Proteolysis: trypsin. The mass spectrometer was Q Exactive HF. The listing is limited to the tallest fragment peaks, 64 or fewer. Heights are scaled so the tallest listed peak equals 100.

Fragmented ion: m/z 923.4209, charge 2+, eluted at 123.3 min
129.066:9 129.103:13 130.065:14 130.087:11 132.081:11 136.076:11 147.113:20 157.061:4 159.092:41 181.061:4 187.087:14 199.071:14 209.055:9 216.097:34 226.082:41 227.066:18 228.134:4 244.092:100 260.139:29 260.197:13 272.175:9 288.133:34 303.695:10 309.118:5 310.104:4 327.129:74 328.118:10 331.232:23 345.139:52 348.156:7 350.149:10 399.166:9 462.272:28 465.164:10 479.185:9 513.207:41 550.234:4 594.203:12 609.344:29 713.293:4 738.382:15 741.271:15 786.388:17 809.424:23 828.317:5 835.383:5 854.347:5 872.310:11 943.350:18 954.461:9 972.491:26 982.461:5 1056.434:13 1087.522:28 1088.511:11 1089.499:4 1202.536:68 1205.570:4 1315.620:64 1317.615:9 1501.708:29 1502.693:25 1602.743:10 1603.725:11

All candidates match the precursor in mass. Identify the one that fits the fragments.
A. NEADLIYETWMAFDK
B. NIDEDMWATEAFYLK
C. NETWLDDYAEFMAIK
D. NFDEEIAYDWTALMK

C, that is, NETWLDDYAEFMAIK.

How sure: very high, 99%
Interpreted peaks: 129.103 = y1-H2O, 130.087 = y1-NH3, 136.076 = immonium Y, 147.113 = y1, 159.092 = immonium W, 216.097 = a2, 226.082 = b2-H2O, 227.066 = b2-NH3, 244.092 = b2, 260.139 = internal TW-CO, 260.197 = y2, 288.133 = internal TW, 327.129 = b3-H2O, 328.118 = b3-NH3, 331.232 = y3, 345.139 = b3, 348.156 = internal AEF, 462.272 = y4, 465.164 = internal DDYA, 513.207 = b4-H2O, 609.344 = y5, 738.382 = y6, 809.424 = y7, 954.461 = y8-H2O, 972.491 = y8, 1087.522 = y9, 1202.536 = y10, 1315.620 = y11, 1501.708 = y12, 1602.743 = y13